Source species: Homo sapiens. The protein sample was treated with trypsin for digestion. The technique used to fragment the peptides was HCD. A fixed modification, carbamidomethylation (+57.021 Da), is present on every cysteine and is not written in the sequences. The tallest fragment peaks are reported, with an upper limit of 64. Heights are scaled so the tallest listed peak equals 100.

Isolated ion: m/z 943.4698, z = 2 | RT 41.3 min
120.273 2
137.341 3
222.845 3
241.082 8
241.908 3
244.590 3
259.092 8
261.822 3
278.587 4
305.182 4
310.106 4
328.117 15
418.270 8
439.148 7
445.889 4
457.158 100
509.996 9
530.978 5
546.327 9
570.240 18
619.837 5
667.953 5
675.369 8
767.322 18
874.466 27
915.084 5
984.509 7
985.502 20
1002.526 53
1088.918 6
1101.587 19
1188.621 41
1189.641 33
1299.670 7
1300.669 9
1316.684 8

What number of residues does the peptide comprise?
18 amino acid residues.

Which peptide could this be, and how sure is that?
(pyro)-QSEELQSVQAQEGALGTK, 99%

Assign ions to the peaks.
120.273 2 unassigned
137.341 3 unassigned
222.845 3 unassigned
241.082 8 internal-EE-H2O
241.908 3 unassigned
244.590 3 unassigned
259.092 8 internal-EE
261.822 3 unassigned
278.587 4 unassigned
305.182 4 y(3)
310.106 4 b(3)-H2O
328.117 15 b(3)
418.270 8 y(4)
439.148 7 b(4)-H2O
445.889 4 unassigned
457.158 100 b(4)
509.996 9 unassigned
530.978 5 unassigned
546.327 9 y(6)
570.240 18 b(5)
619.837 5 unassigned
667.953 5 unassigned
675.369 8 y(7)
767.322 18 b(7)-H2O
874.466 27 y(9)
915.084 5 unassigned
984.509 7 y(10)-H2O
985.502 20 y(10)-NH3
1002.526 53 y(10)
1088.918 6 unassigned
1101.587 19 y(11)
1188.621 41 y(12)
1189.641 33 unassigned
1299.670 7 y(13)-NH3
1300.669 9 y(13)-NH3 iso1
1316.684 8 y(13)

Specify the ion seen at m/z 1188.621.
mz=1188.621; ion=y(12); description=the last 12 residues (SVQAQEGALGTK), charge 1+

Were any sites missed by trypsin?
Zero.

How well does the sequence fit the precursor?
Theory gives m/z 943.4605; the error is then +9.8 ppm.